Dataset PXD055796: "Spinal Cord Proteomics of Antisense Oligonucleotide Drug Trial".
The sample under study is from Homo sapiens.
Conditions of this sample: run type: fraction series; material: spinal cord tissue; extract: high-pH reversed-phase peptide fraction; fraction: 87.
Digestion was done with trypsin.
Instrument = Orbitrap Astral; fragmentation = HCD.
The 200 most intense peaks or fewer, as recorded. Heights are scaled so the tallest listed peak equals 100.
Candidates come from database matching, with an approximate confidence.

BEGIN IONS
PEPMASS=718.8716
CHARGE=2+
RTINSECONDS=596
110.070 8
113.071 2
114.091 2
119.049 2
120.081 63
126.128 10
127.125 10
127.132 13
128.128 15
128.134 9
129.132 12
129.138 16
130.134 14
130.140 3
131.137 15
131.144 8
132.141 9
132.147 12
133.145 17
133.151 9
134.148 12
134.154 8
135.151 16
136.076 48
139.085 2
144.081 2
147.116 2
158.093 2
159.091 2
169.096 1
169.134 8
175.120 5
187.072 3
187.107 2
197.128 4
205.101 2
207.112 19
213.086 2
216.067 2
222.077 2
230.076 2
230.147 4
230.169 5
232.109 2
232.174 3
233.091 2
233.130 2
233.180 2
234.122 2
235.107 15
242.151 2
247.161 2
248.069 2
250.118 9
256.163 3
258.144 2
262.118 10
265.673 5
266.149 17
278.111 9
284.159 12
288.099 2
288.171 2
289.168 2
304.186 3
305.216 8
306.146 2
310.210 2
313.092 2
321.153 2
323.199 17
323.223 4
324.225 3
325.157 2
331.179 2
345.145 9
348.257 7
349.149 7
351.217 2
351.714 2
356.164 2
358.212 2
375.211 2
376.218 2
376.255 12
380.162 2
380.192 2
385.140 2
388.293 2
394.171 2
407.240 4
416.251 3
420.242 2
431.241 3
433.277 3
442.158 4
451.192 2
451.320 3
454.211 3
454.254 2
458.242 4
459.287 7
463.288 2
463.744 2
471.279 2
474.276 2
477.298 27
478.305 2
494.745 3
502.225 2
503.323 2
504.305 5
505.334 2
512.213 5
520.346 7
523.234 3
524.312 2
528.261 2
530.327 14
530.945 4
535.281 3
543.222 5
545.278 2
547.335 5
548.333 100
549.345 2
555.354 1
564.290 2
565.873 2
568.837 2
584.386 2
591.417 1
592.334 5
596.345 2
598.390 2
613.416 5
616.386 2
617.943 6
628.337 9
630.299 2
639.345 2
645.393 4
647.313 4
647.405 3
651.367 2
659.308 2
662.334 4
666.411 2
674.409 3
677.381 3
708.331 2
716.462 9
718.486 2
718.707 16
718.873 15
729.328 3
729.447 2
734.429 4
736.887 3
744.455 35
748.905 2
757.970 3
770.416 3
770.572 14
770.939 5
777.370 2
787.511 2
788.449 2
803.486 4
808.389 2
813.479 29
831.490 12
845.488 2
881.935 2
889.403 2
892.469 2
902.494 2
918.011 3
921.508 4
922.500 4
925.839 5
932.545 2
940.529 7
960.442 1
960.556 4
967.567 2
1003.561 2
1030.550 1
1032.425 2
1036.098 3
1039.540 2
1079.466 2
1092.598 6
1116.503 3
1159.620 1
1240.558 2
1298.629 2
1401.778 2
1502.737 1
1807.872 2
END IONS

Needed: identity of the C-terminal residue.
Y, tyrosine.

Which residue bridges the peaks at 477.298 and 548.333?
The step is 71.035; alanine (A) has residue mass 71.037 and matches it.

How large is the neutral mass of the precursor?
Subtract 1.00728 from the m/z and multiply the result by 2: 1435.729 Da.

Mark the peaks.
345.145 -> y2 | 889.403 -> y7 | 960.442 -> y8 | 376.255 -> b1 | 477.298 -> b2 | 548.333 -> b3 | 645.393 -> b4 | 744.455 -> b5 | 831.490 -> b6 | 1092.598 -> b8 | 442.158 -> y3-NH3 | 459.287 -> b2-H2O | 530.327 -> b3-H2O | 813.479 -> b6-H2O | 960.556 -> b7-H2O | 348.257 -> a1 | 520.346 -> a3 | 716.462 -> a5 | 718.873 -> prec++ | 169.096 -> internal-AP | 169.134 -> internal-PV-CO | 187.107 -> internal-VS | 197.128 -> internal-PV | 207.112 -> internal-SF-CO | 234.122 -> internal-FN-CO | 235.107 -> internal-SF | 250.118 -> internal-NY-CO | 262.118 -> internal-FN | 266.149 -> internal-PVS-H2O | 278.111 -> internal-NY | 284.159 -> internal-PVS | 349.149 -> internal-SFN | 512.213 -> internal-SFNY | 708.331 -> internal-PVSFNY | 120.081 -> imm(F) | 136.076 -> imm(Y) | 305.216 -> tag ion | 126.128 -> reporter ion | 127.125 -> reporter ion | 127.132 -> reporter ion | 128.128 -> reporter ion | 128.134 -> reporter ion | 129.132 -> reporter ion | 129.138 -> reporter ion | 130.134 -> reporter ion | 130.140 -> reporter ion | 131.137 -> reporter ion | 131.144 -> reporter ion | 132.141 -> reporter ion | 132.147 -> reporter ion | 133.145 -> reporter ion | 133.151 -> reporter ion | 134.148 -> reporter ion | 134.154 -> reporter ion | 135.151 -> reporter ion | 478.305 -> b2 iso1

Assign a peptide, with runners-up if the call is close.
[TMTpro]-ATAPVSFNYY (very high)

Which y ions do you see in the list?
y2, y7 and y8.

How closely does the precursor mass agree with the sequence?
Calculated m/z: 718.8727; error: -1.5 ppm.

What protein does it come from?
BRO1 domain-containing protein BROX (BROX, Q5VW32), residues 12 to 21.

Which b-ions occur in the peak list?
b1, b2, b3, b4, b5, b6 and b8.